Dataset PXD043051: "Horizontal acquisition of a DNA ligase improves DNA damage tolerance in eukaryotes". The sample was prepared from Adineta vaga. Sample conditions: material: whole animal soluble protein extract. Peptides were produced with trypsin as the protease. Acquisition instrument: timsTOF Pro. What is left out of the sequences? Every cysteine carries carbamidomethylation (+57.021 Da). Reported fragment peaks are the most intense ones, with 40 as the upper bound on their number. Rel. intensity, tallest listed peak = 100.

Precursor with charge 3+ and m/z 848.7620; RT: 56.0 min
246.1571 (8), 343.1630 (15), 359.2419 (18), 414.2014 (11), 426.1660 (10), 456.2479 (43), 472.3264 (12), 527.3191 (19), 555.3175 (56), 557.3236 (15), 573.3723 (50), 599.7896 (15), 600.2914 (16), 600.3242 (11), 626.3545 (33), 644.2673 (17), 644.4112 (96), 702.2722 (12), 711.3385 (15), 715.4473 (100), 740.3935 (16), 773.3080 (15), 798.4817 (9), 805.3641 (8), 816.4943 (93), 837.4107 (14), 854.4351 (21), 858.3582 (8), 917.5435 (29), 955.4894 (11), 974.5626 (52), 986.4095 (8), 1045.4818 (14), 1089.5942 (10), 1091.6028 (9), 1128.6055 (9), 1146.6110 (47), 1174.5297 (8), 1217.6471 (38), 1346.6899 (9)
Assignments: 246.16 [y2+ +AR] | 359.24 [y3+ +L] | 472.33 [y4+ +I] | 573.37 [y5+ +T] | 644.41 [y6+ +A] | 715.45 [y7+ +A] | 816.49 [y8+ +T] | 917.54 [y9+ +T] | 974.56 [y10+ +G] | 1089.59 [y11+ +D] | 1146.61 [y12+ +G] | 1217.65 [y13+ +A] | 1346.69 [y14+ +E] | 456.25 [b4+] | 555.32 [b5+ +V] | 626.35 [b6+ +A] | 740.39 [b7+ +N] | 854.44 [b8+ +N] | 955.49 [b9+ +T] | 798.48 [y8-H2O+] | 1128.61 [y12-H2O+] | 600.32 [y13-H2O++] | 837.41 [b8-NH3+] | 527.32 [a5+] | 343.16 [internal-VQD] | 414.20 [internal-QDVA]
Peptide matches:
- LVQDVANNTNEEAGDGTTAATILAR (prob. 0.99)
Modifications: none
Molecular formula: C104H174N32O42
Monoisotopic mass: 2543.2463 Da
Cleavages seen: 19 of 24
Precursor neutral mass: 2543.264 Da
Residues whose order the peaks leave open: L1-D4, N10-E11, A24-R25